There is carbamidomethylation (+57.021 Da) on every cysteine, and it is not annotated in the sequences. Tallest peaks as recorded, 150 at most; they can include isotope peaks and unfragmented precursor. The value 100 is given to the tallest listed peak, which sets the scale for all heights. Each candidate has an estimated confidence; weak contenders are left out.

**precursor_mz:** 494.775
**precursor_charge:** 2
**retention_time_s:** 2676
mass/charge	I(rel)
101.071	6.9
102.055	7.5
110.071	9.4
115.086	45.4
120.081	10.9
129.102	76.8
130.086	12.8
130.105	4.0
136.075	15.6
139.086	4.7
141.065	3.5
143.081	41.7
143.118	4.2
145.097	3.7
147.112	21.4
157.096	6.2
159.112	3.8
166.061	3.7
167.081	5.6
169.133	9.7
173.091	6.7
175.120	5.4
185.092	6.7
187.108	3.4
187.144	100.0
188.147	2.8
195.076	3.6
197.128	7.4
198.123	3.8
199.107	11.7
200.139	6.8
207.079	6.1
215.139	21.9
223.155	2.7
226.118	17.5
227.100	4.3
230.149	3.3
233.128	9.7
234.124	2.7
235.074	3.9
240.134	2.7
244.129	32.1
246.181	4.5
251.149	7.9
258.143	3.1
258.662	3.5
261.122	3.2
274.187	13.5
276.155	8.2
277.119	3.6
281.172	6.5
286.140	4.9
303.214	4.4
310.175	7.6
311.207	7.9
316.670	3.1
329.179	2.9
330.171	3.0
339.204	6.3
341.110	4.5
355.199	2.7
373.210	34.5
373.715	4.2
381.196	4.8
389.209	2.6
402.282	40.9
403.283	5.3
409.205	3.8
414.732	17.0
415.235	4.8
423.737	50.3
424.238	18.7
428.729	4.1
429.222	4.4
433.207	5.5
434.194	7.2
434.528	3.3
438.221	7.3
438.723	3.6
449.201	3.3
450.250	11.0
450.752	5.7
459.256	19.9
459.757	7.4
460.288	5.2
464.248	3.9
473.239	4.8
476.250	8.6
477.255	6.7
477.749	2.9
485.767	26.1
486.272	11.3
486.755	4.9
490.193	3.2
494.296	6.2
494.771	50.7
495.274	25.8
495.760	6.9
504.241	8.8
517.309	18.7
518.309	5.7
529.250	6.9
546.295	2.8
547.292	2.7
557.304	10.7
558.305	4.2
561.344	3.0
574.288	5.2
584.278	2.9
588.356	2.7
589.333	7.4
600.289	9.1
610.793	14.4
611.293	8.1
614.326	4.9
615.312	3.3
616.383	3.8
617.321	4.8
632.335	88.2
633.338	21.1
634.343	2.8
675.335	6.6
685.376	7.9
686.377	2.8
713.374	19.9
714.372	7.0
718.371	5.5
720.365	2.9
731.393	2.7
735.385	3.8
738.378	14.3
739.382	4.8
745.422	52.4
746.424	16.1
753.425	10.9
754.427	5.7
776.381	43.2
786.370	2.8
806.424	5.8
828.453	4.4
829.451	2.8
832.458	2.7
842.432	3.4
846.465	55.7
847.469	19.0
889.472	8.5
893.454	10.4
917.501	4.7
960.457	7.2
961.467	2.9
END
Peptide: AATLDDVRK (prob. 99%)
Formula: C41H73N13O15
Calculated monoisotopic mass: 987.5349 Da
Matched intensity: 62%
Precursor neutral mass: 987.535 Da
Cleavage: one end was not made by the enzyme
Stretches of unproven order: none
Peaks accounted for:
- internal TL-28, 187.14
- y5, 632.34
- y1-18, 129.10
- y7, 846.47
- y6, 745.42
- p^2+, 494.77
- y7^2+, 423.74
- a2, 115.09
- b2, 143.08
- y3, 402.28
- y6^2+, 373.21
- b3, 244.13
- p-18^2+, 485.77
- p^2+ isotope, 495.27
- internal TL, 215.14
- y1, 147.11
- y5 isotope, 633.34
- y8^2+, 459.26
- y7 isotope, 847.47
- y7^2+ isotope, 424.24
- y4, 517.31
- b3-18, 226.12
- y7-18^2+, 414.73
- y6 isotope, 746.42
- y1-17, 130.09
- p-18^2+ isotope, 486.27
- y8-18^2+, 450.25
- y8^2+ isotope, 459.76
- internal TL-18, 197.13
- internal AT, 173.09
- b4-18, 339.20
- y4 isotope, 518.31
- y8-18^2+ isotope, 450.75
- y3 isotope, 403.28
- y5-18, 614.33
- y7-18^2+ isotope, 415.24
- y8, 917.50
- y7-18, 828.45
- y2, 303.21
- y6^2+ isotope, 373.72
- y1-18 isotope, 130.11
- internal AT-28, 145.10
- b8, 842.43
- y5-17, 615.31
- y5^2+, 316.67
- y5 2nd isotope, 634.34
- internal TL-28 isotope, 188.15
- y7-18 isotope, 829.45

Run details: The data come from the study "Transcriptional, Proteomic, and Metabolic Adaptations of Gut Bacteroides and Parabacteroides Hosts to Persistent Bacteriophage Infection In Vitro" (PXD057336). enzyme=trypsin. Fragmentation by HCD; spectra measured on Orbitrap Exploris 480.